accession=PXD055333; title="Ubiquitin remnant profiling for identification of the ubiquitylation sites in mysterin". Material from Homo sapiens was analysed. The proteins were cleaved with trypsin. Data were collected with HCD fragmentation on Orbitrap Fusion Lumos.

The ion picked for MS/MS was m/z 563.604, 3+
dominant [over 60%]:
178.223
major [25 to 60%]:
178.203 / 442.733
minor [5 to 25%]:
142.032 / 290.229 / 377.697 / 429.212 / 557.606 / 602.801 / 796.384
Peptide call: QAGEVTYADAHK[GG]ER, 60%
Observed mass: 1687.790 Da
Peak labels: 377.697: y5++, 602.801: y9++, 557.606: prec-H2O+++